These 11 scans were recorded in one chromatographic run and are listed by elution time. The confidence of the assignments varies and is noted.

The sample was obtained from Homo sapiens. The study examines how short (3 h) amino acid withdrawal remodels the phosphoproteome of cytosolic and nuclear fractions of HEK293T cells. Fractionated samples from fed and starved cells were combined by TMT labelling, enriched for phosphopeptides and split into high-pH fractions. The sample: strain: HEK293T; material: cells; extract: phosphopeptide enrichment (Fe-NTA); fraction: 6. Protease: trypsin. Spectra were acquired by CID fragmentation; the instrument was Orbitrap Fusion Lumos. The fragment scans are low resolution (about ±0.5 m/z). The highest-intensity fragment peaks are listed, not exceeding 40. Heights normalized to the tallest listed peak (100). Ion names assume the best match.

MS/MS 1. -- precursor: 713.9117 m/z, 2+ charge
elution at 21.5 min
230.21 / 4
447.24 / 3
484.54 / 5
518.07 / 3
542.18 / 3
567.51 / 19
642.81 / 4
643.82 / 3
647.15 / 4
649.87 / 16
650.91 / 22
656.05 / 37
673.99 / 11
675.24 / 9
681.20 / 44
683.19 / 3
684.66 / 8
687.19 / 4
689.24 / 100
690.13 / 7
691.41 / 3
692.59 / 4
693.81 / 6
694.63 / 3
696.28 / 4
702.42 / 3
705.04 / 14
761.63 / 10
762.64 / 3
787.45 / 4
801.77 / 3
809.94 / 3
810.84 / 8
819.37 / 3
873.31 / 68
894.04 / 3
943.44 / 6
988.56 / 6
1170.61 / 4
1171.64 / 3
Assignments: {"447.24": "y2", "787.45": "y5", "943.44": "y7-H3PO4", "542.18": "b3-H3PO4", "705.04": "precursor-H2O++"}
Peptide: (tmt)-RSS(ph)LLNAK(tmt) (40%) / (tmt)-RS(ph)SLLNAK(tmt) (30%) / (tmt)-RSS(ph)ILNAK(tmt) (20%)

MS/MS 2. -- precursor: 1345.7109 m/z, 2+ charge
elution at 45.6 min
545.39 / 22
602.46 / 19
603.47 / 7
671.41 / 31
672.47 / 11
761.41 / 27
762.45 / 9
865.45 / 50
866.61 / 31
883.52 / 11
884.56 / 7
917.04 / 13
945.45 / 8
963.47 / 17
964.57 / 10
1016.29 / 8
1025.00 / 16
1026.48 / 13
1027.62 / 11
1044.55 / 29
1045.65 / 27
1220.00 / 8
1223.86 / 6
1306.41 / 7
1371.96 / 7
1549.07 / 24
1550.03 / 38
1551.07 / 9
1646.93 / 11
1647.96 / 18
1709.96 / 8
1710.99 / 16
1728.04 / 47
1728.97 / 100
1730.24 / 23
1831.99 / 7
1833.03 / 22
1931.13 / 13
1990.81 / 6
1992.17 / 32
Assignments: {"602.46": "y3", "963.47": "y6", "1550.03": "y10", "1646.93": "y11", "1833.03": "y13", "917.04": "y13++", "545.39": "b3", "761.41": "b5", "1044.55": "b8", "1728.04": "b13", "671.41": "y4-H3PO4", "865.45": "y6-H3PO4", "1549.07": "y11-H3PO4", "1647.96": "y12-H3PO4", "1728.97": "y12-NH3", "1831.99": "y14-H3PO4", "1026.48": "b8-H2O", "1709.96": "b13-H2O", "1710.99": "b13-NH3", "603.47": "y3 13C", "672.47": "y4-H3PO4 13C", "762.45": "b5 13C", "866.61": "y6-H3PO4 13C", "964.57": "y6 13C", "1551.07": "y10 13C"}
Peptide: (tmt)-SLDSEPSVPSAAK(tmt)PPS(ph)PEK(tmt) (98%)
Chemical formula: C107[13C]12H196N24[15N]3O40P
Calculated mass: 2689.4184 Da
Bonds covered: 7 of 18
Taxon: Homo sapiens
Order taken from the database: S1-D3, S4-E5, S7-V8, S10-K13, P14-S16, P17-K19

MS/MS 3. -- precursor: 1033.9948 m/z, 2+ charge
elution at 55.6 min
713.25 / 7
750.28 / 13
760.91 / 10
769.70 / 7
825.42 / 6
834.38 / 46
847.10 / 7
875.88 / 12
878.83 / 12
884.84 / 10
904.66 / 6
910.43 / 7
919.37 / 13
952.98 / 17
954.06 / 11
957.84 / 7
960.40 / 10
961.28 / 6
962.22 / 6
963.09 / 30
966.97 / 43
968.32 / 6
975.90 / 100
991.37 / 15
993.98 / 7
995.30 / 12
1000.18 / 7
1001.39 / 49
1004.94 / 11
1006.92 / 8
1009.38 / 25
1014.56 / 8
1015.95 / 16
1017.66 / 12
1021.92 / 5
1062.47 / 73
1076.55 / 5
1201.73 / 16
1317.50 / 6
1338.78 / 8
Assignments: {"1076.55": "y9", "1317.50": "y12", "875.88": "y17++", "750.28": "b6", "904.66": "b8", "991.37": "b9", "1201.73": "b11", "1338.78": "b12", "834.38": "b15++", "919.37": "b17-H3PO4++"}
Peptide: (tmt)-SATSSSPGSPLHSLETS(ph)L (65%) / (tmt)-SATSSSPGSPLHSLET(ph)SL (10%) / (tmt)-SATSSSPGSPIHSLET(ph)SL (10%) / (tmt)-SATSSSPGSPLHS(ph)LETSL (10%)

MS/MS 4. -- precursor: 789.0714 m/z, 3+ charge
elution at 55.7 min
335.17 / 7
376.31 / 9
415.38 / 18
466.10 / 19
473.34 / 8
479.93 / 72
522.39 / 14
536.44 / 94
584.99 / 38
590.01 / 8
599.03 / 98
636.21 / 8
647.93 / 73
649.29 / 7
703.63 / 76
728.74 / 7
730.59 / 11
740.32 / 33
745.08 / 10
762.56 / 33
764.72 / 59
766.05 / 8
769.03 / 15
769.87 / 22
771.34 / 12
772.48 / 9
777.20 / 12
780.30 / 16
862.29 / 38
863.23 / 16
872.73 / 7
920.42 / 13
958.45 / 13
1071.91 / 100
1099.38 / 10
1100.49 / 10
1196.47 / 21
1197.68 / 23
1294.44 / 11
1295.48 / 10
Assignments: {"636.21": "y5", "862.29": "y7", "1197.68": "y10", "1294.44": "y11", "647.93": "y11++", "769.03": "y13++", "415.38": "b3++", "958.45": "b4", "479.93": "b4++", "1071.91": "b5", "536.44": "b5++", "584.99": "b6++", "466.10": "y8-H3PO4++", "1196.47": "y11-H3PO4", "703.63": "b9-H3PO4++", "599.03": "y11-H3PO4++ or y10++", "863.23": "y7 13C", "1295.48": "y11 13C"}
Peptide: (tmt)-K(tmt)LEEIPPAS(ph)PEMAQMR (99%)
Chemical formula: C94[13C]8H172N23[15N]2O32PS2
Calculated mass: 2364.1988 Da
Bonds covered: 6 of 15
Order taken from the database: K1-E3, P7-S9, P10-E11, M12-R16

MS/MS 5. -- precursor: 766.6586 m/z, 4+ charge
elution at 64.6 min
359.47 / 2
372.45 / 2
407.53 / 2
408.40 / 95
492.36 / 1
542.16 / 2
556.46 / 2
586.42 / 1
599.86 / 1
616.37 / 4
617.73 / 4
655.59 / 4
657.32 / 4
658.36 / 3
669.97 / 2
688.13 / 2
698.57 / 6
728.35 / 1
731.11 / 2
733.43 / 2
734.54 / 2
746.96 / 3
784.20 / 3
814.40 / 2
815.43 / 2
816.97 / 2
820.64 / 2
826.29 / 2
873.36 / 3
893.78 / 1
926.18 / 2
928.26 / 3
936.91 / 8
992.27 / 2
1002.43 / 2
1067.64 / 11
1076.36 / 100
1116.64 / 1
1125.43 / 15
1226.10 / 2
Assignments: {"616.37": "y6", "873.36": "y8", "1002.43": "y9", "814.40": "y14++", "1076.36": "y19++", "1125.43": "y20++", "815.43": "b3", "408.40": "b3++", "992.27": "y18-H3PO4++", "1067.64": "y19-H2O++", "617.73": "b13-H3PO4+++", "655.59": "b14-H3PO4+++", "698.57": "b15-H3PO4+++", "784.20": "b17-H3PO4+++"}
Peptide: (tmt)-K(tmt)LDPAQSAS(ph)RENLLEEQGSIALR (75%) / (tmt)-K(tmt)LDPAQS(ph)ASRENLLEEQGSIALR (25%)
Taxon: Homo sapiens

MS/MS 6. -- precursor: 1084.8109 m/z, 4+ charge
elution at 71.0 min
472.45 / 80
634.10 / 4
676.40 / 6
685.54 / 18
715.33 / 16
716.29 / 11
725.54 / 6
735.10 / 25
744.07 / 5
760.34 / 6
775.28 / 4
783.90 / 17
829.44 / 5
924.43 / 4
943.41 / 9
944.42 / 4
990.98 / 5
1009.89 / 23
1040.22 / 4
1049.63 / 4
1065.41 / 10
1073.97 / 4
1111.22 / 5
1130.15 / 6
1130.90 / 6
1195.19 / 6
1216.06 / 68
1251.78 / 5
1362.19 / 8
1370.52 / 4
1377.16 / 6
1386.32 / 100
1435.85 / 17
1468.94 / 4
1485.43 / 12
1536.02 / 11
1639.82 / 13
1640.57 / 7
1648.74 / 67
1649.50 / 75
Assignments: {"760.34": "y7", "715.33": "y13++", "1009.89": "y19++", "1073.97": "y20++", "1130.15": "y21++", "924.43": "y26+++", "1648.74": "y31++", "943.41": "b5-H3PO4", "472.45": "b5-H3PO4++", "685.54": "b9-H3PO4++", "1468.94": "b10-H3PO4", "735.10": "b10-H3PO4++", "990.98": "b15-H3PO4++", "1111.22": "b17-H3PO4++", "783.90": "b10++ or b11-H3PO4++", "1639.82": "y31-NH3++ or y31-H2O++", "944.42": "b5-H3PO4 13C"}
Peptide: (tmt)-SSVK(tmt)T(ph)PETVVPTALELQPSTSTDRPVTSEPTSQATR (50%) / (tmt)-S(ph)SVK(tmt)TPETVVPTALELQPSTSTDRPVTSEPTSQATR (15%) / (tmt)-SS(ph)VK(tmt)TPETVVPTALELQPSTSTDRPVTSEPTSQATR (15%) / (tmt)-SSVK(tmt)TPET(ph)VVPTALELQPSTSTDRPVTSEPTSQATR (5%)
Taxon: Homo sapiens

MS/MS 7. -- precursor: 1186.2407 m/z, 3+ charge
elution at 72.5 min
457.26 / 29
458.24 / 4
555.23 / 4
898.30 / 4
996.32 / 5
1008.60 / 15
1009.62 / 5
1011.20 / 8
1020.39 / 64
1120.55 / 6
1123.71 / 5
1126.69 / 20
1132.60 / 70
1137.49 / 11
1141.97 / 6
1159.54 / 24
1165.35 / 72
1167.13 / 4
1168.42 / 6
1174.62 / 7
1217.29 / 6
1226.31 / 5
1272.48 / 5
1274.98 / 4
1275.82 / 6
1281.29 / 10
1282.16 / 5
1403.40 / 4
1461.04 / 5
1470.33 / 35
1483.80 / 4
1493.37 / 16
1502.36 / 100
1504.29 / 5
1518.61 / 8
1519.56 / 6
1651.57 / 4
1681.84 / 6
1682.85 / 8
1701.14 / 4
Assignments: {"1008.60": "y7", "1123.71": "y8", "1483.80": "y12", "1681.84": "y14", "1020.39": "y15++", "1281.29": "y19++", "555.23": "b3", "996.32": "b7", "1272.48": "b9", "1518.61": "b11", "1274.98": "b19++", "1011.20": "y15-H2O++", "457.26": "b3-H3PO4", "898.30": "b7-H3PO4", "1174.62": "b9-H3PO4", "1226.31": "b19-H3PO4++", "458.24": "b3-H3PO4 13C", "1009.62": "y7 13C", "1519.56": "b11 13C", "1682.85": "y14 13C"}
Peptide: (tmt)-SGT(ph)PTQDEM(ox)MDK(tmt)PTSSSVDTMSLLSK(tmt) (60%) / (tmt)-S(ph)GTPTQDEM(ox)MDK(tmt)PTSSSVDTMSLLSK(tmt) (20%) / (tmt)-SGTPT(ph)QDEM(ox)MDK(tmt)PTSSSVDTMSLLSK(tmt) (5%)
Taxon: Homo sapiens

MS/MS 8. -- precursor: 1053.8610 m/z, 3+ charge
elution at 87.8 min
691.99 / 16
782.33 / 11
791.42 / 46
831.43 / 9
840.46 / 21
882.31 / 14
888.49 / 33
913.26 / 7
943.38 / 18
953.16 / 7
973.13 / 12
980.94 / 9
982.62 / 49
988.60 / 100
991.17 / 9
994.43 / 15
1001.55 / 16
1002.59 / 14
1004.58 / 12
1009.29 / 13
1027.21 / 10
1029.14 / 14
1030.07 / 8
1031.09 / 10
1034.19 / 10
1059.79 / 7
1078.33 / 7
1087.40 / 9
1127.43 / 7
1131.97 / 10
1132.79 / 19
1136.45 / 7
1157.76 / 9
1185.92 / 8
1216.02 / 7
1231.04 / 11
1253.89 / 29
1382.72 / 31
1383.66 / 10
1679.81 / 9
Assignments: {"791.42": "y5", "888.49": "y6", "1001.55": "y7", "1382.72": "y11", "691.99": "y11++", "782.33": "y12++", "943.38": "b7", "1059.79": "y17-H3PO4++", "1679.81": "b13-H3PO4", "840.46": "b13-H3PO4++", "953.16": "b15-H3PO4++", "1031.09": "b17-H3PO4++", "1087.40": "b18-H3PO4++", "1157.76": "y9 or y18-H2O++", "1383.66": "y11 13C"}
Peptide: (tmt)-DLSLGLDDS(ph)RTNT(ph)PQGVLPSSQLK(tmt) (55%) / (tmt)-DLSLGLDDSRT(ph)NT(ph)PQGVLPSSQLK(tmt) (20%) / (tmt)-DLSLGLDDS(ph)RT(ph)NTPQGVLPSSQLK(tmt) (5%)
Taxon: Homo sapiens

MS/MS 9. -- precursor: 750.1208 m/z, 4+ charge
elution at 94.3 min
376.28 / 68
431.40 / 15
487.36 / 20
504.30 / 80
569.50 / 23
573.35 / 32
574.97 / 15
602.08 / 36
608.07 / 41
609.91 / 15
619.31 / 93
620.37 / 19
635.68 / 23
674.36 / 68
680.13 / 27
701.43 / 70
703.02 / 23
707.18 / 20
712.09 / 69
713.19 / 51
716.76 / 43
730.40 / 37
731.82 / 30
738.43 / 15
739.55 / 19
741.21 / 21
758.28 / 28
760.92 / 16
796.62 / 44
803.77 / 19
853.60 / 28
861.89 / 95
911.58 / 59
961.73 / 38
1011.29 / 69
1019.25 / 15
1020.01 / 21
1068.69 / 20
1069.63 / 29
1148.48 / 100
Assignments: {"376.28": "y1", "504.30": "y2", "619.31": "y3", "431.40": "y5++", "739.55": "y11++", "803.77": "y12++", "573.35": "b3", "701.43": "b4", "760.92": "b12++", "796.62": "b13++", "861.89": "b14++", "911.58": "b15++", "961.73": "b16++", "487.36": "y2-NH3", "712.09": "b12-H3PO4++", "620.37": "y3 13C"}
Peptide: (tmt)-MVIQGPSS(ph)PQGEAMVTDVLEDQK(tmt) (70%) / (tmt)-MVIQGPS(ph)SPQGEAMVTDVLEDQK(tmt) (20%)
Taxon: Homo sapiens

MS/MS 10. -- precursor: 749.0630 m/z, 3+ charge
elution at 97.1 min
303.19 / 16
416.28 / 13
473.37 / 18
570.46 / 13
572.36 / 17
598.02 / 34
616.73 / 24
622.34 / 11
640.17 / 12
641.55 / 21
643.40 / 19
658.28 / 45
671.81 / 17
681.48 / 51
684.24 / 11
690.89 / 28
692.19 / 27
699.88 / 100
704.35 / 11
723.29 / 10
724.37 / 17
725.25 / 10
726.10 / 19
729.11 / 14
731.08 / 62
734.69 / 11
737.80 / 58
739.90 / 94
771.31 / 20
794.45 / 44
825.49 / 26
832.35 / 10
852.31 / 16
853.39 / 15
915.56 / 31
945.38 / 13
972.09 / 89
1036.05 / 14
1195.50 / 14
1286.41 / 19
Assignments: {"303.19": "y2", "416.28": "y3", "658.28": "y5", "704.35": "b4", "832.35": "b5", "945.38": "b6", "473.37": "b6++", "616.73": "b9++", "681.48": "b10++", "737.80": "b11++", "794.45": "b12++", "915.56": "b14++", "972.09": "b15++", "1036.05": "b16++", "572.36": "b8-H2O++", "771.31": "y6 or y13++"}
Peptide: (tmt)-S(ph)PPLQLSEAELLNQLQR (90%)
Chemical formula: C92[13C]4H163N25[15N]O33P
Calculated mass: 2244.1718 Da
Bonds covered: 10 of 16
Taxon: Homo sapiens
Order taken from the database: S1-L4, S7-A9, N13-Q14

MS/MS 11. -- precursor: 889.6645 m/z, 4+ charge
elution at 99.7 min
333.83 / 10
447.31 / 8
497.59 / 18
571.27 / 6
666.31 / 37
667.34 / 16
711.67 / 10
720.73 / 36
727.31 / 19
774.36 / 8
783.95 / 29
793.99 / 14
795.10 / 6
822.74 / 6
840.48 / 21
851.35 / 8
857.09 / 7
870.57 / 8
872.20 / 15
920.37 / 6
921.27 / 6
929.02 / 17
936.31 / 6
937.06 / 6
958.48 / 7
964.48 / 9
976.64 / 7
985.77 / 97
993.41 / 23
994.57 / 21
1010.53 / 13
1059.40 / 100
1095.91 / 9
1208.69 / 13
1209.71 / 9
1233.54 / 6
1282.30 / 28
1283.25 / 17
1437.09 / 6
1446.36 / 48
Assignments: {"666.31": "y6", "333.83": "y6++", "993.41": "y9", "497.59": "y9++", "571.27": "y10++", "720.73": "y13++", "793.99": "y14++", "929.02": "b11++", "985.77": "b12++", "1059.40": "b13++", "1208.69": "b16++", "1282.30": "b17++", "822.74": "b10-H3PO4++", "936.31": "b12-H3PO4++", "1233.54": "b17-H3PO4++", "667.34": "y6 13C"}
Peptide: (tmt)-K(tmt)TS(ph)FDQDS(ph)DVDIFPSDFPTEPPSLPR (50%) / (tmt)-K(tmt)T(ph)SFDQDS(ph)DVDIFPSDFPTEPPSLPR (25%) / (tmt)-K(tmt)T(ph)S(ph)FDQDSDVDIFPSDFPTEPPSLPR (15%)
Taxon: Homo sapiens